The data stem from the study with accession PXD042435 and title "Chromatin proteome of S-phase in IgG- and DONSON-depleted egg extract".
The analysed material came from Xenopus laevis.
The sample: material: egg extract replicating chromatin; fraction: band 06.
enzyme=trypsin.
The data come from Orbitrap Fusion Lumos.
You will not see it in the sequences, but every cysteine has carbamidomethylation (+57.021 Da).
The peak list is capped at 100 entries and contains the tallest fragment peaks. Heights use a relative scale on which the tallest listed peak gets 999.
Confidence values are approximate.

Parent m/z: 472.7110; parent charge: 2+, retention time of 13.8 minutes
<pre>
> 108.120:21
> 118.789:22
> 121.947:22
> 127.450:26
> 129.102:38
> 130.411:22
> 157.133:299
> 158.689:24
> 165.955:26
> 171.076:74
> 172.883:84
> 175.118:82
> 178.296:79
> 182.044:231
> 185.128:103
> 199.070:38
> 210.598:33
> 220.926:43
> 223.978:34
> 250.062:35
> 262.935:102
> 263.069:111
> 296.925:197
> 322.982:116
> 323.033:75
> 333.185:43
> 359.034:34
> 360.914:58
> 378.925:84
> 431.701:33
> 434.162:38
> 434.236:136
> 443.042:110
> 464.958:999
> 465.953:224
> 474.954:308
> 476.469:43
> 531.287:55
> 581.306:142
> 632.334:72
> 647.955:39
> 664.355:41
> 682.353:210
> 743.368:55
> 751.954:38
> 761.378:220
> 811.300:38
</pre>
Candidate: DM(+15.99)TFTSAR
How sure: high
Chemical formula: C38H61N11O15S | Monoisotopic mass: 943.4069 Da | Backbone bonds with an ion: 5 of 7 | Precursor neutral mass: 943.407 Da
What each peak is: y1+ 175.118, b2-CH4SO+ 199.070, b2+ 263.069, y3+ 333.185, y4+ 434.236, y5+ 581.306, y6+ 682.353